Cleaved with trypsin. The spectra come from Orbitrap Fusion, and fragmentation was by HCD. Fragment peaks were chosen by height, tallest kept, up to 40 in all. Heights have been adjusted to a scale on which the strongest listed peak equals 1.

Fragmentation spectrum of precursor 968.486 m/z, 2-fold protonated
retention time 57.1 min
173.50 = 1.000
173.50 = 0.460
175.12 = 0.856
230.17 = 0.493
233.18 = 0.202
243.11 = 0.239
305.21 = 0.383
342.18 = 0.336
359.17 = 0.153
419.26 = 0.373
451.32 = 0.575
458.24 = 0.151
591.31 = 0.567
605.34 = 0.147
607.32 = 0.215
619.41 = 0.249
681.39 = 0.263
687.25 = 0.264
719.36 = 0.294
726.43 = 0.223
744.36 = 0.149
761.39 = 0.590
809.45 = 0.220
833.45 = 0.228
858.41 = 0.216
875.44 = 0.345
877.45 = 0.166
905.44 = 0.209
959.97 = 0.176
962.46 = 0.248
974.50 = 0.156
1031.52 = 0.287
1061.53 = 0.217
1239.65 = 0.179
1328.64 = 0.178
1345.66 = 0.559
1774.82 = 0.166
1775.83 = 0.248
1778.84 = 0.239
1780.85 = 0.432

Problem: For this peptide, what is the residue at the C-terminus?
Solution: Arginine (R)

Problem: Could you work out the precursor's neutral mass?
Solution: It comes to 1934.957 Da, via (m/z − 1.00728) × 2.

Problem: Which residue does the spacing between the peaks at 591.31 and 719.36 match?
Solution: Measured gap 128.05 versus residue mass 128.06: a match to glutamine (Q).

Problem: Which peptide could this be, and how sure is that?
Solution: (tmtpro)-NGDQWGVNPGGFVER
Estimated confidence: 0.99
Next best: none in contention

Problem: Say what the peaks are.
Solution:
175.12 y1
607.32 y5
761.39 y7
875.44 y8
974.50 y9
1031.52 y10
1345.66 y12
419.26 b1
591.31 b3
719.36 b4
905.44 b5
962.46 b6
1061.53 b7
744.36 y7-NH3
858.41 y8-NH3
1328.64 y12-NH3
877.45 a5
959.97 p-NH3^2
359.17 internal PGGF
458.24 internal PGGFV
305.21 tag ion